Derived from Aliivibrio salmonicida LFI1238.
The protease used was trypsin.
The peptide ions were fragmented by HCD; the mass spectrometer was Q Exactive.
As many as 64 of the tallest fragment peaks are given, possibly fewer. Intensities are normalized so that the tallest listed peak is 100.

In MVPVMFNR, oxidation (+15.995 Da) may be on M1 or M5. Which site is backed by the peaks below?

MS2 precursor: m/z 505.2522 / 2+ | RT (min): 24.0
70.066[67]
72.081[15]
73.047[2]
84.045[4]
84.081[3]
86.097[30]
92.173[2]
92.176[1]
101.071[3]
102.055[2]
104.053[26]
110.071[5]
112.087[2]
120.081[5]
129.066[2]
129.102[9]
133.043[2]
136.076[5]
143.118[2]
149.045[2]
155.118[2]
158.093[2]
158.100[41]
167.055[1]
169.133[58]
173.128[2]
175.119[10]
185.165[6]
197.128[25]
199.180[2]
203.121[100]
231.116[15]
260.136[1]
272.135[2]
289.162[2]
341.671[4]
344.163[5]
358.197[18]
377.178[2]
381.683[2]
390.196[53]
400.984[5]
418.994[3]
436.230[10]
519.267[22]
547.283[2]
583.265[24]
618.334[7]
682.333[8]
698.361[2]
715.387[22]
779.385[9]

The answer is M5, corresponding to MVPVM[Oxidation]FNR. The ion evidence from b2+ at 231.116, y6++ at 390.196 and y4+ at 583.265 matches a modified M5 and not a modification on M1.

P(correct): 0.99
Assignments:
175.119 → y1+
289.162 → y2+
436.230 → y3+
583.265 → y4+
682.333 → y5+
341.671 → y5++
779.385 → y6+
390.196 → y6++
231.116 → b2+
158.093 → y1-NH3+
272.135 → y2-NH3+
519.267 → y4-CH4SO+
618.334 → y5-CH4SO+
715.387 → y6-CH4SO+
358.197 → y6-CH4SO++
381.683 → y6-NH3++
203.121 → a2+
169.133 → internal VP-CO
197.128 → internal VP
344.163 → internal PVM[Oxidation]
70.066 → imm(P)
72.081 → imm(V)
104.053 → imm(M)
112.087 → imm(R-NH3)
120.081 → imm(F)